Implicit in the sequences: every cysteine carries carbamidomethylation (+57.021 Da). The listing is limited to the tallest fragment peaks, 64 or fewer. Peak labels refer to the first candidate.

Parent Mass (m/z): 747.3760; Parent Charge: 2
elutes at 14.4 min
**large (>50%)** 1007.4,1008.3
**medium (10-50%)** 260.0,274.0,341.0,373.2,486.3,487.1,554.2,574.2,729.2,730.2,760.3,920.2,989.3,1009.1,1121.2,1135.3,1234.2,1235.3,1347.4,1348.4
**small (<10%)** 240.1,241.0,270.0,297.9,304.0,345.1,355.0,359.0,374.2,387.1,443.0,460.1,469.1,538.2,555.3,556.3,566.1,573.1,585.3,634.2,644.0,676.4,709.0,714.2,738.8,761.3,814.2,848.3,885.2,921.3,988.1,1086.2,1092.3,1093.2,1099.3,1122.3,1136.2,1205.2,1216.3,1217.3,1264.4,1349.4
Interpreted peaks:
y2 +LK 260.0
y3 +L 373.2
y4 +L 486.3
y6 +NC 760.3
y7 +C 920.2
y8 +S 1007.4
y9 +K 1135.3
y10 +E 1264.4
y11++ +S 676.4
b4 359.0
b5 +K 487.1
b6 +S 574.2
b8 +CN 848.3
b10 +CL 1121.2
b11 +L 1234.2
b12 +L 1347.4
y3-H2O 355.0
y8-H2O 989.3
b4-H2O 341.0
b11-H2O 1216.3
y3 iso1 374.2
y6 iso1 761.3
y7 iso1 921.3
b10 iso1 1122.3
y9 iso1 1136.2
b12 iso1 1348.4
Peptide call: AASEKSCNCLLLK - 99%
Modifications: only the fixed ones
Molecular formula: C61H108N18O21S2
Theoretical neutral mass: 1492.7378 Da
Precursor mass error: -0.2 ppm
Matched intensity: 56%
Bond coverage: 11 of 12
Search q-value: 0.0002
Measured neutral mass: 1492.737 Da

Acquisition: The sample comes from Mus musculus. Cleavage enzyme: trypsin. Recorded on LTQ Orbitrap Velos. MS2 resolution: low (0.5 m/z tolerance).